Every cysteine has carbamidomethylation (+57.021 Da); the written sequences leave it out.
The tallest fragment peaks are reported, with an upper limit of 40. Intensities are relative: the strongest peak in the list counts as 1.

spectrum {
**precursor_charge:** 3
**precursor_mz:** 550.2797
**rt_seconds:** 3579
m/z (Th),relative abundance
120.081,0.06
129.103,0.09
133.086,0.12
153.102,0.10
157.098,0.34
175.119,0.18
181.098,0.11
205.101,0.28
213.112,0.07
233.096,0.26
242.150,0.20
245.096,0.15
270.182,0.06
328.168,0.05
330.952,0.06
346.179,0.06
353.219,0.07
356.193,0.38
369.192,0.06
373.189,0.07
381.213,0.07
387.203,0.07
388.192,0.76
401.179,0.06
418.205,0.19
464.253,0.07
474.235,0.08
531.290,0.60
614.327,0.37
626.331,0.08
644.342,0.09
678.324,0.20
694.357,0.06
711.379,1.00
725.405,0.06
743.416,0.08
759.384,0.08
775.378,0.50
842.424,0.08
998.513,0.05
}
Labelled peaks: 175.119: y(1), 418.205: y(3), 531.290: y(4), 678.324: y(5), 775.378: y(6), 388.192: y(6) 2+, 233.096: b(2), 346.179: b(3), 474.235: b(4), 644.342: b(6), 743.416: b(7), 401.179: y(3)-NH3, 614.327: y(5)-CH4SO, 711.379: y(6)-CH4SO, 356.193: y(6)-CH4SO 2+, 842.424: y(7)-CH4SO, 998.513: y(9)-CH4SO, 328.168: b(3)-H2O, 626.331: b(6)-H2O, 725.405: b(7)-H2O, 205.101: a(2), 129.103: internal GV-CO, 157.098: internal GV, 242.150: internal LQ, 245.096: internal PM[Oxidation], 270.182: internal IGV, 373.189: internal MLQ
Best candidate: TMLQIGVMPM[Oxidation]LNER
How sure: 0.99
Other contenders: none
Mods: oxidation on M10 | Elemental formula: C69H121N19O21S3 | Theoretical neutral mass: 1647.8147 Da | Intensity explained: 86% | Measured neutral mass: 1647.817 Da

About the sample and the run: The analysed material came from Homo sapiens. The digest was prepared with trypsin. Peptides were fragmented with HCD.